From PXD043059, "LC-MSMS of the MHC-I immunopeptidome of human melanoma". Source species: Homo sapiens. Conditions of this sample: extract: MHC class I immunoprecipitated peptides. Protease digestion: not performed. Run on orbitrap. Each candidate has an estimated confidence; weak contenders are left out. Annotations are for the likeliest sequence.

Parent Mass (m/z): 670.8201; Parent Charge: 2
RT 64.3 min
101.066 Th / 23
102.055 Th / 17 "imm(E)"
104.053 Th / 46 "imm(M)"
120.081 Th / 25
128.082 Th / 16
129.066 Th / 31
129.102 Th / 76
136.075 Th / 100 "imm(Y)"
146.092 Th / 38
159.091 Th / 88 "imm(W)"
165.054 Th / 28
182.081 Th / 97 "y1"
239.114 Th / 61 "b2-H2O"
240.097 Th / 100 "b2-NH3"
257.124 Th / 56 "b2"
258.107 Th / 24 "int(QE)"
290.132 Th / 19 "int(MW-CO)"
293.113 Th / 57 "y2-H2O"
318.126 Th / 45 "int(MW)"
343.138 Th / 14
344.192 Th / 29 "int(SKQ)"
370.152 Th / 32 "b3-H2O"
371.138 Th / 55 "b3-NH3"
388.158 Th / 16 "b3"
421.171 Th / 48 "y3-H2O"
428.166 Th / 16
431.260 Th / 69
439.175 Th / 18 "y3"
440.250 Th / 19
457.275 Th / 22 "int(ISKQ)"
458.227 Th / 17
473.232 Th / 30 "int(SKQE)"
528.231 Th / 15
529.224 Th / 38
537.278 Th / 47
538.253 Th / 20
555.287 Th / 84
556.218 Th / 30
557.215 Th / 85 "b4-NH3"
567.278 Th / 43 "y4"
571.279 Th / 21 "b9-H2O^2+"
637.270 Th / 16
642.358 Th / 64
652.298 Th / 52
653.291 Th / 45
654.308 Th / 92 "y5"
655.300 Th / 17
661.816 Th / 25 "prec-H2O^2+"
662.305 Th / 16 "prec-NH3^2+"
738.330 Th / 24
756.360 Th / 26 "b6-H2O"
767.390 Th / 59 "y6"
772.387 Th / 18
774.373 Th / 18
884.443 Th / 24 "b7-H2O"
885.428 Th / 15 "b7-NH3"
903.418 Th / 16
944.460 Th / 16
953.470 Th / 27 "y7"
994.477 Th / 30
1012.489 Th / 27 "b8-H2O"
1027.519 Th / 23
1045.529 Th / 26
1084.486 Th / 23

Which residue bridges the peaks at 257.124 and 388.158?
For a gap of 131.034, the match is methionine (M), with residue mass 131.040.

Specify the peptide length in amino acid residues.
Peptide length = 10 residues.

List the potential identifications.
QQMWISKQEY
Reliability: secure, 99%

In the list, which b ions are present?
b2 and b3.

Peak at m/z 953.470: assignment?
m/z 953.470, ion y7, the last 7 residues (WISKQEY), charge 1+.

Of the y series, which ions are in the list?
y1, y3, y4, y5, y6 and y7.